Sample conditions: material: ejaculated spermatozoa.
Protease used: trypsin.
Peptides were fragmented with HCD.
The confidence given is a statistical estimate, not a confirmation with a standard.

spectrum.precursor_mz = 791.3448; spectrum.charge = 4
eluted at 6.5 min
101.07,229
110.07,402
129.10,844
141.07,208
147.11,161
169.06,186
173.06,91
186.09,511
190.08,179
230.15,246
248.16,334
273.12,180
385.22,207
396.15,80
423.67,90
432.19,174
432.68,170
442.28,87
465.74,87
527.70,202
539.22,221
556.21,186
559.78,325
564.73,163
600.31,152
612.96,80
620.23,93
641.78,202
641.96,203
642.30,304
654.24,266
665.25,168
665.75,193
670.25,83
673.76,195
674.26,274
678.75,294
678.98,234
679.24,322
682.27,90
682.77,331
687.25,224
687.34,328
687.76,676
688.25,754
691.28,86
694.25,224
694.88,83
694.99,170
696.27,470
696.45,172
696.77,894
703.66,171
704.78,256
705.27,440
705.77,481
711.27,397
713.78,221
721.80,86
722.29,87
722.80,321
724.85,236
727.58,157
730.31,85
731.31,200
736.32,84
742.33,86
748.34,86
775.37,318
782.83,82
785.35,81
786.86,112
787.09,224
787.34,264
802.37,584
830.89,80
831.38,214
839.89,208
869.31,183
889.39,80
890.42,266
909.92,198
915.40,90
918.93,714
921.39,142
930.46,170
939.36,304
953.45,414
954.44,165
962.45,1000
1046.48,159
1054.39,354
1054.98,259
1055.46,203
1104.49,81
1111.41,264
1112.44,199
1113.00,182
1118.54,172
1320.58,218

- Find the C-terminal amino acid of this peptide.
  K, lysine.

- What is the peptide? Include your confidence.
  ANSEHN(+0.98)GPMDGQSGTETKSDSTKDSSQHTK
Confidence in the match: confident
Could also be: none found

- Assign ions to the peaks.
  m/z 101.07: imm. Q
m/z 110.07: imm. H
m/z 129.10: y1-H2O
m/z 147.11: y1
m/z 169.06: b2-NH3
m/z 173.06: int N(+0.98)G
m/z 186.09: b2
m/z 230.15: y2-H2O
m/z 248.16: y2
m/z 273.12: b3
m/z 385.22: y3
m/z 396.15: b8-NH3++
m/z 465.74: y8++
m/z 527.70: b10++
m/z 539.22: b5
m/z 556.21: b11++
m/z 559.78: y10++
m/z 600.31: y5
m/z 612.96: y17+++
m/z 620.23: b12++
m/z 641.96: y18+++
m/z 654.24: b6
m/z 682.27: b20+++
m/z 687.34: y6
m/z 694.25: b7-NH3
m/z 703.66: y20+++
m/z 711.27: b7
m/z 724.85: y13++
m/z 775.37: y14++
m/z 785.35: y7-NH3
m/z 787.09: precursor-NH3++++
m/z 787.34: precursor-NH3++++ isotope
m/z 802.37: y7
m/z 830.89: y15-H2O++
m/z 831.38: y15-NH3++
m/z 839.89: y15++
m/z 890.42: y16++
m/z 909.92: y17-H2O++
m/z 918.93: y17++
m/z 930.46: y8
m/z 939.36: b9
m/z 953.45: y18-H2O++
m/z 962.45: y18++
m/z 1046.48: y20-NH3++
m/z 1054.39: b10
m/z 1054.98: y20++
m/z 1111.41: b11
m/z 1118.54: y10
m/z 1320.58: y12

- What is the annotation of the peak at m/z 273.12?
  mz=273.12; ion=b3; description=the first 3 residues (ANS), charge 1+

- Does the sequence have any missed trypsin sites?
  It contains 2, located after K18 and K23.